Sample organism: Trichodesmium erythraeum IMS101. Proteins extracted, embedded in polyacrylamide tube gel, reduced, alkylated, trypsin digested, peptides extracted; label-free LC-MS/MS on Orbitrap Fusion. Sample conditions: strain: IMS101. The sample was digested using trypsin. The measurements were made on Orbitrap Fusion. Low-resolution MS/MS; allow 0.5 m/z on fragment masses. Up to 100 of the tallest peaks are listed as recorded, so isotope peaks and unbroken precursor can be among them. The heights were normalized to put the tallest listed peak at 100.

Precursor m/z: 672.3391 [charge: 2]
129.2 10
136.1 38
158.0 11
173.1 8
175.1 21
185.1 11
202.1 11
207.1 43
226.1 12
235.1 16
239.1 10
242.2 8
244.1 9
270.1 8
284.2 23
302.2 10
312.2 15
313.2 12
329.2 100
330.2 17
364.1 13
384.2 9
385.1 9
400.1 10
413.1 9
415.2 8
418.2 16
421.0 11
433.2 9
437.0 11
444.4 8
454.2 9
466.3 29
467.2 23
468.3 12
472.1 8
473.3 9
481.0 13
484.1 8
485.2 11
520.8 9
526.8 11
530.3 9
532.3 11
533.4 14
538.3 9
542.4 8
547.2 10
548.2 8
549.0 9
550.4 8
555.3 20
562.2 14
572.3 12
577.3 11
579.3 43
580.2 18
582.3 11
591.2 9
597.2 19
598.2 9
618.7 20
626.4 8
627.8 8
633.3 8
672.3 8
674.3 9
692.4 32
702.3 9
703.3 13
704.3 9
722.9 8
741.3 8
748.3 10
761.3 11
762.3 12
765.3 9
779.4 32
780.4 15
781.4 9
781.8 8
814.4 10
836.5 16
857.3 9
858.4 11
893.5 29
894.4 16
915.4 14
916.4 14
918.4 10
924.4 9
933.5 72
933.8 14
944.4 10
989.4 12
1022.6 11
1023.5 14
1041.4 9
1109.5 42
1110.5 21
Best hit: AYSENSLLHPGR (secure, 99%)
PTMs: none
Elemental formula: C58H90N18O19
Theoretical neutral mass: 1342.6630 Da
Peaks accounted for: 136.1 (imm(Y)); 158.0 (y1-NH3); 175.1 (y1); 207.1 (a2); 235.1 (b2); 329.2 (y3); 433.2 (b4-H2O); 466.3 (y4); 547.2 (b5-H2O); 555.3 (y10++); 579.3 (y5); 580.2 (y5 13C); 692.4 (y6); 748.3 (b7-NH3); 765.3 (b7); 779.4 (y7); 780.4 (y7 13C); 893.5 (y8); 894.4 (y8 13C); 1022.6 (y9); 1109.5 (y10); 1110.5 (y10 13C)